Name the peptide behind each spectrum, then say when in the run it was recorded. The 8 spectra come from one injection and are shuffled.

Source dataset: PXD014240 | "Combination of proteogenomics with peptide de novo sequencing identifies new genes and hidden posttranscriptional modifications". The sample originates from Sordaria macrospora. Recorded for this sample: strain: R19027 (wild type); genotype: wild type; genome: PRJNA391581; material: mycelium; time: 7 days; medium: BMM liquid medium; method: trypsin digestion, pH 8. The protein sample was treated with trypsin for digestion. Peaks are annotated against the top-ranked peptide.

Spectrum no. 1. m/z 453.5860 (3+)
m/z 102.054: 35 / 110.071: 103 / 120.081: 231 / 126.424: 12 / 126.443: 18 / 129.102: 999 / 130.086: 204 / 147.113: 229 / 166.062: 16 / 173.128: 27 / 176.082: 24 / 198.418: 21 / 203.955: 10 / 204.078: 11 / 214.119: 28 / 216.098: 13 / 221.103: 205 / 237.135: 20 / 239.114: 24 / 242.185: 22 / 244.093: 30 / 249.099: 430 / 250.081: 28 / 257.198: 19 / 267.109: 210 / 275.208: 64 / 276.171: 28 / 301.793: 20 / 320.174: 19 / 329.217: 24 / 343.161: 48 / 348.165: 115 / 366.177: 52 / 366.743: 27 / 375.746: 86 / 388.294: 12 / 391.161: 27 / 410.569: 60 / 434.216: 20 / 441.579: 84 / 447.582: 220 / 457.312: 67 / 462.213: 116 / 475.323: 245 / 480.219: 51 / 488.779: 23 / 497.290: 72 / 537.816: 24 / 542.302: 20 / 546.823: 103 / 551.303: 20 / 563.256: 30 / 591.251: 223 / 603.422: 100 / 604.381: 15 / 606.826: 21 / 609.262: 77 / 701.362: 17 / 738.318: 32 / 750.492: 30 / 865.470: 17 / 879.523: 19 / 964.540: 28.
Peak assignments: y1+ +K (147.113), y2+ +K (275.208), y3+ +I (388.294), y4+ +S (475.323), y5+ +K (603.422), y6+ +F (750.492), y6++ (375.746), y7+ +E (879.523), y8++ +N (497.290), y9++ +V (546.823), y10+++ +H (410.569), b2+ +EH (267.109), b3+ +V (366.177), b4+ +N (480.219), b5+ +E (609.262), b10++ (606.826), y1-H2O+ (129.102), y1-NH3+ (130.086), y2-H2O+ (257.198), y4-H2O+ (457.312), y6-H2O++ (366.743), y8-NH3++ (488.779), y9-H2O++ (537.816), b2-H2O+ (249.099), b3-H2O+ (348.165), b4-H2O+ (462.213), b5-H2O+ (591.251), b6-H2O+ (738.318), a1+ (102.054), a2+ (239.114), parent-H2O+++ (447.582), int. VN (214.119), int. NE-CO (216.098), int. HV (237.135), int. IK (242.185), int. NE (244.093), int. FK (276.171), int. KSI (329.217), int. VNE (343.161), int. NEF (391.161), Imm-H (110.071), Imm-F (120.081)
Best match: EHVNEFKSIKK
Est. probability: 99%
Recorded at 3.7 min

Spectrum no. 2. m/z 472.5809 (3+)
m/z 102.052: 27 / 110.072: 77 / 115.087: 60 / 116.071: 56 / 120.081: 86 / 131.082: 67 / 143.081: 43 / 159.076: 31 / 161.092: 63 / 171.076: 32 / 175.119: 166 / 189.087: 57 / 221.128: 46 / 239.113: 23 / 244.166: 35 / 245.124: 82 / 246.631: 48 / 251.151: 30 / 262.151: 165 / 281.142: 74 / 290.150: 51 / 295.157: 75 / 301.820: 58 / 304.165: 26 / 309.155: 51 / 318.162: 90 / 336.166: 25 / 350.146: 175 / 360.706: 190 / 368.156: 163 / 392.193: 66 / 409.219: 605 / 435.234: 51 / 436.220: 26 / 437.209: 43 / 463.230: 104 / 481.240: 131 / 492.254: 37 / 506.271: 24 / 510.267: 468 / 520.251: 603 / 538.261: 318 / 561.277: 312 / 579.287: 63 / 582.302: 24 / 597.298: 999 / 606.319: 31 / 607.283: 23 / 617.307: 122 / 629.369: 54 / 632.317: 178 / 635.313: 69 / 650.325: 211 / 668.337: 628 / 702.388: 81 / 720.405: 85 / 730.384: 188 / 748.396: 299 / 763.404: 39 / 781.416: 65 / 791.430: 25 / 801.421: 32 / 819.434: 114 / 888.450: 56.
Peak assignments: y1+ +R (175.119), y2+ +S (262.151), y3+ +F (409.219), y4+ +T (510.267), y5+ +S (597.298), y6+ +A (668.337), y7+ +L (781.416), b3+ +ETH (368.156), b4+ +L (481.240), b5+ +G (538.261), b6+ +P (635.313), b6++ (318.162), b7+ +L (748.396), b8+ +A (819.434), y2-NH3+ (245.124), y3-NH3+ (392.193), y4-H2O+ (492.254), y4-H2O++ (246.631), y5-H2O+ (579.287), y5-H2O++ (290.150), y6-H2O+ (650.325), y7-H2O+ (763.404), b3-H2O+ (350.146), b4-H2O+ (463.230), b5-H2O+ (520.251), b6-H2O+ (617.307), b6-H2O++ (309.155), b7-H2O+ (730.384), b8-H2O+ (801.421), b9-H2O+ (888.450), a7+ (720.405), int. AS-CO (131.082), int. AS (159.076), int. ST-CO (161.092), int. ST-H2O (171.076), int. ST (189.087), int. TH (239.113), int. HL (251.151), Imm-H (110.072), Imm-F (120.081)
Best match: ETHLGPLASTFSR
Est. probability: 99%
Recorded at 40.4 min

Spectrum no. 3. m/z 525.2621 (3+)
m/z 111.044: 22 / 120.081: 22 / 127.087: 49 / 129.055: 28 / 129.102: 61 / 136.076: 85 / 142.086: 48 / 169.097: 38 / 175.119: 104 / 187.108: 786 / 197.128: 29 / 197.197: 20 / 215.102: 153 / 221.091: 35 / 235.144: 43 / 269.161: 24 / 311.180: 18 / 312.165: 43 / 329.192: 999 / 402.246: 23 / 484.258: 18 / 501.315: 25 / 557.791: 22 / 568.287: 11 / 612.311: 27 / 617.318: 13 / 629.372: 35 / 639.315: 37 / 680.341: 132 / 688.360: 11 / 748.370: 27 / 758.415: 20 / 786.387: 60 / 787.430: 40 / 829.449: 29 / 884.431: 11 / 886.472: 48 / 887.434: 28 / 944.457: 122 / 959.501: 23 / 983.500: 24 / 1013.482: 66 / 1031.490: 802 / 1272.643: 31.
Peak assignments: y1+ +R (175.119), y3+ +PG (329.192), y6+ +PAD (612.311), y9++ +AQR (484.258), y10++ +F (557.791), y12+ +GT (1272.643), y13++ +S (680.341), b2+ +DV (215.102), y3-H2O+ (311.180), y3-NH3+ (312.165), b9-H2O+ (944.457), a2+ (187.108), int. PA (169.097), Imm-F (120.081)
Best match: DVSGTFAQRPADPGR
Est. probability: 99%
Recorded at 25.3 min

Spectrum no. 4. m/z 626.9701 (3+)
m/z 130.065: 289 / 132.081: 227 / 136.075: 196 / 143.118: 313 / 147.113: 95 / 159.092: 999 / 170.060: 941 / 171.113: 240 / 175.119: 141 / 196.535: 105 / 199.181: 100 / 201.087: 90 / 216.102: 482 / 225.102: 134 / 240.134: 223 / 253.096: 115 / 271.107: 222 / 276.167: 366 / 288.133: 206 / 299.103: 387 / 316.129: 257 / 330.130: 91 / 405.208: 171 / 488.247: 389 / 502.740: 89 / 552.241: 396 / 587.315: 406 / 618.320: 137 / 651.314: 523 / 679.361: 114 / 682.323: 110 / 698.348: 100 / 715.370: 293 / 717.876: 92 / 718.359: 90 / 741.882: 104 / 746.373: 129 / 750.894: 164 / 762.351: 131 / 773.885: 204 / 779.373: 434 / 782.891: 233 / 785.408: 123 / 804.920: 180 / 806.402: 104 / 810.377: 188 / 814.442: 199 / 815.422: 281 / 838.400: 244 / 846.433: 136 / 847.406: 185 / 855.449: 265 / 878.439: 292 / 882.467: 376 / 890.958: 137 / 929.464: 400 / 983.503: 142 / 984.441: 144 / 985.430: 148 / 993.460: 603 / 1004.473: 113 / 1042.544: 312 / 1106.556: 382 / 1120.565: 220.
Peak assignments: y1+ +R (175.119), y2+ +T (276.167), y3+ +E (405.208), y4+ +M(ox) (552.241), y5+ +V (651.314), y6+ +Q (779.373), y7+ +V (878.439), y8+ +D (993.460), y9+ +L (1106.556), y12++ +AEK (717.876), b2+ +WE (316.129), y4-CH4SO+ (488.247), y5-CH4SO+ (587.315), y6-CH4SO+ (715.370), y6-NH3+ (762.351), y7-CH4SO+ (814.442), y8-CH4SO+ (929.464), y14-NH3++ (838.400), b8-NH3+ (984.441), a2+ (288.133), int. EEA (330.130), Imm-W (159.092)
Best match: WEEAEKLDVQVM(ox)ETR
Est. probability: 99%
Recorded at 39.8 min

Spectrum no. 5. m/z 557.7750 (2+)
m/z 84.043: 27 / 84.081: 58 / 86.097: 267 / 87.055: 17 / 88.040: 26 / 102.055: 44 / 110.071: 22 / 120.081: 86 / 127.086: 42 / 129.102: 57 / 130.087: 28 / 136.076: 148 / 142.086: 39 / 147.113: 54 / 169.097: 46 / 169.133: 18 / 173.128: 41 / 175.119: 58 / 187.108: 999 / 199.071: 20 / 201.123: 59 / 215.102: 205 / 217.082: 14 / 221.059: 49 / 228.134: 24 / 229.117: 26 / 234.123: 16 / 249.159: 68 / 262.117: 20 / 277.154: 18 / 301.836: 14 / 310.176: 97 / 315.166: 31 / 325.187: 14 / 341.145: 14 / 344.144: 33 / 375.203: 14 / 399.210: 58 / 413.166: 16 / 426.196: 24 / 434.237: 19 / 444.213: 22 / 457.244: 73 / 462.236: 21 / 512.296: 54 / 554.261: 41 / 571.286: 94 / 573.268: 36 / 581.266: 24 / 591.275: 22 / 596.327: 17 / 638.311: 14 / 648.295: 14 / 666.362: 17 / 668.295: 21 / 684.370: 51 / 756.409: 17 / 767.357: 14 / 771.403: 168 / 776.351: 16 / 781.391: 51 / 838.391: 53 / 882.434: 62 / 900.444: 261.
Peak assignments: y1+ +K (147.113), y2+ +Y (310.176), y3+ +F (457.244), y4+ +N (571.286), y5+ +L (684.370), y6+ +S (771.403), y7+ +E (900.444), b2+ +DV (215.102), b3+ +E (344.144), y1-H2O+ (129.102), y1-NH3+ (130.087), y4-NH3+ (554.261), y7-H2O+ (882.434), b4-H2O+ (413.166), a1+ (88.040), a2+ (187.108), int. SL-CO (173.128), int. ES-H2O (199.071), int. SL (201.123), int. ES (217.082), int. LN (228.134), int. VE (229.117), int. NF-CO (234.123), int. NF (262.117), int. SLN (315.166), int. LNF (375.203), int. SLNF (462.236), Imm-E-H2O (84.043), Imm-K-NH3 (84.081), Imm-L/I (86.097), Imm-N (87.055), Imm-E (102.055), Imm-F (120.081), Imm-Y (136.076)
Best match: DVESLNFYK
Est. probability: 99%
Recorded at 49.1 min

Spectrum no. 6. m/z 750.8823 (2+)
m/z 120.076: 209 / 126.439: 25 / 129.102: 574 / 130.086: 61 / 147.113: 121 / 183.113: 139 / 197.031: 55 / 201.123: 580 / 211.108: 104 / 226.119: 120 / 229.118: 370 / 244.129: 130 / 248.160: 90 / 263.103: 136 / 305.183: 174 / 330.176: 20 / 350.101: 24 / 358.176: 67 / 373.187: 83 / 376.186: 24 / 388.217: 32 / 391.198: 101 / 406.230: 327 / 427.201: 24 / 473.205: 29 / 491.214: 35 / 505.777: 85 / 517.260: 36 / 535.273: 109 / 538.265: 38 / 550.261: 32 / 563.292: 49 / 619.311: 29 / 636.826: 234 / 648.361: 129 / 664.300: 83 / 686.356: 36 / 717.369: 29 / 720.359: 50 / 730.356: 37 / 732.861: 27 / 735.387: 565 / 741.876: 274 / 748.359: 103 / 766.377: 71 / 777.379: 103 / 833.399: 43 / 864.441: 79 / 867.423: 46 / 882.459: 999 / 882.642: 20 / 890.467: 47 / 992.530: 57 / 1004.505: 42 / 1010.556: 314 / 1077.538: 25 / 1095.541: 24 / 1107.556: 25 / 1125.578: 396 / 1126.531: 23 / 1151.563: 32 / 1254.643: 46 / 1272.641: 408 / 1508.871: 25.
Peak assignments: y1+ +K (147.113), y2+ +T (248.160), y3+ +G (305.183), y4+ +T (406.230), y5+ +E (535.273), y6+ +L (648.361), y7+ +S (735.387), y8+ +F (882.459), y9+ +K (1010.556), y9++ (505.777), y10+ +D (1125.578), y10++ (563.292), y11+ +F (1272.641), y11++ (636.826), y12++ +V (686.356), b2+ +EV (229.118), b3+ +F (376.186), b4+ +D (491.214), b5+ +K (619.311), b6+ +F (766.377), b7++ +S (427.201), b9+ +LE (1095.541), y1-H2O+ (129.102), y1-NH3+ (130.086), y4-H2O+ (388.217), y5-H2O+ (517.260), y7-H2O+ (717.369), y8-H2O+ (864.441), y9-H2O+ (992.530), y10-H2O+ (1107.556), y11-H2O+ (1254.643), b2-H2O+ (211.108), b3-H2O+ (358.176), b4-H2O+ (473.205), b6-H2O+ (748.359), b9-H2O+ (1077.538), a2+ (201.123), parent-H2O++ (741.876), int. DK (244.129), int. FD (263.103), int. FDK (391.198), int. FDKF (538.265)
Best match: EVFDKFSLETGTK
Est. probability: 99%
Recorded at 45.2 min

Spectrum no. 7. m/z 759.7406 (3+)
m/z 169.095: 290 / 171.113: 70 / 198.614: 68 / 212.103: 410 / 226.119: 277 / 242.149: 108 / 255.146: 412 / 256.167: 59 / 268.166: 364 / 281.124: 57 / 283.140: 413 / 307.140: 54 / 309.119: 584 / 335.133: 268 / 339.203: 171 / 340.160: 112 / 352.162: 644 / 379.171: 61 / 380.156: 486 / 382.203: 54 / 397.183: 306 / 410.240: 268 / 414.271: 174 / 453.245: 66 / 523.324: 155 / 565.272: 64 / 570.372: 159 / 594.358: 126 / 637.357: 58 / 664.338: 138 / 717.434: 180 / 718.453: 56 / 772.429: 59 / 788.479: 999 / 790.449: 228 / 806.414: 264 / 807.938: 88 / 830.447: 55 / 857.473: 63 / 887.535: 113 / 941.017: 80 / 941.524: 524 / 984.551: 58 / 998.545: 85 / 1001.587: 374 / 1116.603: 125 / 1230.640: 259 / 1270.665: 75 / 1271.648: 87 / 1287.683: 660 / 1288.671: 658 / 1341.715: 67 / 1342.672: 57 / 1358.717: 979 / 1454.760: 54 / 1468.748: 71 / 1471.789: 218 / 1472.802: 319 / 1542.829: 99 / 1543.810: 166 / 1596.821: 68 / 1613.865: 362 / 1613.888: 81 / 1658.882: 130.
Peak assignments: y4+ (414.271), y5+ +R (570.372), y6+ +F (717.434), y7+ +A (788.479), y8+ +V (887.535), y9+ +N (1001.587), y10+ +D (1116.603), y11+ +N (1230.640), y12+ +G (1287.683), y13+ +A (1358.717), y14+ +L (1471.789), y15+ +A (1542.829), y16+ +A (1613.865), y19++ +PAV (941.017), b3+ +GPG (212.103), b4+ +A (283.140), b5+ +N (397.183), b7+ +PA (565.272), b8+ +V (664.338), b10+ +AA (806.414), y9-NH3+ (984.551), y12-NH3+ (1270.665), y14-NH3+ (1454.760), y16-NH3+ (1596.821), b5-H2O+ (379.171), b5-NH3+ (380.156), a4+ (255.146), int. PA (169.095), int. AV (171.113), int. PGA (226.119), int. AVA (242.149), int. AAL (256.167), int. PAV (268.166), int. PAVA (339.203), int. PGAN (340.160), int. PAVAA (410.240), int. PAVAAL (523.324), y14+ iso1 (1472.802)
Best match: GPGANPAVAALAGNDNVAFRPAVK
Est. probability: 99%
Recorded at 56.1 min

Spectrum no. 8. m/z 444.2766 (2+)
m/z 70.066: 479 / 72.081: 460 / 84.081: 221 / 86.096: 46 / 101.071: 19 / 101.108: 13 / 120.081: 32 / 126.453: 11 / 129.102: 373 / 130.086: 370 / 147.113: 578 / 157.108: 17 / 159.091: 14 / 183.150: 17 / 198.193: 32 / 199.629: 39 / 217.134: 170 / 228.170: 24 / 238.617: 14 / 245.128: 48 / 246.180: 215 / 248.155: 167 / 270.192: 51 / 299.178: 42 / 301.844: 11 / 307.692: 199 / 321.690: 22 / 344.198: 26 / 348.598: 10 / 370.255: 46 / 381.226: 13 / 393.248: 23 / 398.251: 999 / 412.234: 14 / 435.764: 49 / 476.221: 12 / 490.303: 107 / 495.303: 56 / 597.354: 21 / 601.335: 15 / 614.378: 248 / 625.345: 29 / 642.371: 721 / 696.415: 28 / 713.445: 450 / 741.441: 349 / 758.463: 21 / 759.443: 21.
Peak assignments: y1+ +K (147.113), y2+ +V (246.180), y3+ +F (393.248), y4+ +P (490.303), b2+ +RL (270.192), b3+ +Q (398.251), b4+ +P (495.303), b4++ (248.155), b5+ +F (642.371), b5++ (321.690), b6+ +V (741.441), y1-H2O+ (129.102), y1-NH3+ (130.086), y2-H2O+ (228.170), y5-NH3+ (601.335), b3-NH3+ (381.226), b5-NH3+ (625.345), a3+ (370.255), a5+ (614.378), a6+ (713.445), parent-NH3++ (435.764), int. PF-CO (217.134), int. PF (245.128), int. PFV (344.198), Imm-P (70.066), Imm-V (72.081), Imm-K-NH3 (84.081), Imm-L/I (86.096), Imm-Q (101.071), Imm-K (101.108), Imm-F (120.081)
Best match: RLQPFVK
Est. probability: 99%
Recorded at 13.4 min